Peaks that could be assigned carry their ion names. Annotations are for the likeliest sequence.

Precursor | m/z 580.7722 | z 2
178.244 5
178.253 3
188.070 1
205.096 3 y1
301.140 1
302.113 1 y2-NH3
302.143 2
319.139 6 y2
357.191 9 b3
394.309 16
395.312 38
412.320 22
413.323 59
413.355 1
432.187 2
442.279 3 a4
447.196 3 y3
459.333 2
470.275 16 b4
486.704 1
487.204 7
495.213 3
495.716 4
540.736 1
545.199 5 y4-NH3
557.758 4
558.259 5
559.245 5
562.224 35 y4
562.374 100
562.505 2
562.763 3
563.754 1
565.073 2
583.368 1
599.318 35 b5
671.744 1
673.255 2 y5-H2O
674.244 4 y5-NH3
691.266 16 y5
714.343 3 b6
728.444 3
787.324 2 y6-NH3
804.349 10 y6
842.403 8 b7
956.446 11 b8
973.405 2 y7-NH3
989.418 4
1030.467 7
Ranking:
* AVWIEDQNW, 0.99
Precursor mass error: +0.0 ppm | Explained intensity: 36% | Backbone bonds with an ion: 6 of 8 | Protein's organism: Homo sapiens | Observed mass: 1159.530 Da | Order not fixed by the main ion series: A1-W3

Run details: Sample from Homo sapiens. Recorded for this sample: material: CD34-enriched hematopoietic progenitor cells from mobilized blood; clinical group: benign (no hematological malignancy); extract: HLA class I peptides (W6/32 immunoaffinity); method: nano-LC-MS/MS, Orbitrap Fusion Lumos, CID, positive. The peptides were analyzed without enzymatic digestion. Precursor fragmentation: CID.